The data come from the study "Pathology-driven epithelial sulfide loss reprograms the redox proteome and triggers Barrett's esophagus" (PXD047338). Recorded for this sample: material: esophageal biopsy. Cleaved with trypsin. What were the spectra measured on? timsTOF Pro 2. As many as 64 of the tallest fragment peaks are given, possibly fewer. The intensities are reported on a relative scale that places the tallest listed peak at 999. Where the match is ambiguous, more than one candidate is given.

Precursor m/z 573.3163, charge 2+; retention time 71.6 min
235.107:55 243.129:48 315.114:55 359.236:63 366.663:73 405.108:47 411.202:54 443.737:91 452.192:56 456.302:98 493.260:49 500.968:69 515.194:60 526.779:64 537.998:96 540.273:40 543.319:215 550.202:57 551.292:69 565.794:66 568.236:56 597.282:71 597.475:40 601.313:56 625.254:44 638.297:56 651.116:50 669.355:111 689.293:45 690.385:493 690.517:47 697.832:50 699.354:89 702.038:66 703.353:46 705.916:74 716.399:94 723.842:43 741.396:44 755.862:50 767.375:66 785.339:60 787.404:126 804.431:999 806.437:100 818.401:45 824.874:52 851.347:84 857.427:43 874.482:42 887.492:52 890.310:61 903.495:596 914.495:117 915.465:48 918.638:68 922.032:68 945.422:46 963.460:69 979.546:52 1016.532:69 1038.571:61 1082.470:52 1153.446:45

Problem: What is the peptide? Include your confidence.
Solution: EIVNFSPIAR (prob. 99%)

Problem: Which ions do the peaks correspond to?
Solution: 235.107 [internal FS] | 243.129 [b2] | 359.236 [y3] | 443.737 [y8-NH3++] | 543.319 [y5] | 690.385 [y6] | 804.431 [y7] | 903.495 [y8]

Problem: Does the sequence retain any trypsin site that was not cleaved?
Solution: No missed sites.